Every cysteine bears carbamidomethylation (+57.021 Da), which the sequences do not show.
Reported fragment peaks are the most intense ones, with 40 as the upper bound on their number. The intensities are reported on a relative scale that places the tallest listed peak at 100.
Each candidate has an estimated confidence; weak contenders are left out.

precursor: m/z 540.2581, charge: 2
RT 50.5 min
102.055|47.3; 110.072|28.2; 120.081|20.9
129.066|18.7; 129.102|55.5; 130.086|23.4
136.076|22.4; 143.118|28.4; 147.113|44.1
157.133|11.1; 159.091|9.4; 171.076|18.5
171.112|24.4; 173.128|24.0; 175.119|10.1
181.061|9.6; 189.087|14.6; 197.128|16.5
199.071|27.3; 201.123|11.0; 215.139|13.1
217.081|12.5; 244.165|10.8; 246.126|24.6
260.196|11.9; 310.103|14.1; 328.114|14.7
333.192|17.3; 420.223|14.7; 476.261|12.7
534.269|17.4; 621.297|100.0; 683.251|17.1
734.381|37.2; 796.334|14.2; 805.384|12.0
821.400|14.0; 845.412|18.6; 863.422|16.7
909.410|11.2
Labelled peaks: 621.297 y5; 129.102 y1-H2O; 102.055 a1; 147.113 y1; 734.381 y6; 199.071 b2-H2O; 173.128 int(IS-CO); 130.086 y1-NH3; 845.412 y7-H2O; 534.269 y4; 333.192 y2; 863.422 y7; 420.223 y3; 328.114 b3-H2O; 189.087 a2; 217.081 b2; 201.123 int(IS); 159.091 imm W
Putative peptide: ESEISNSWK (90%)
Modified residues: none
Monoisotopic mass: 1078.4931 Da
Precursor error: +7.9 ppm
Intensity explained: 58%
Backbone bonds with an ion: 7 of 8
Order not fixed by the main ion series: E1-S2

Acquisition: Proteolytic enzyme: trypsin. Peptide fragmentation: HCD.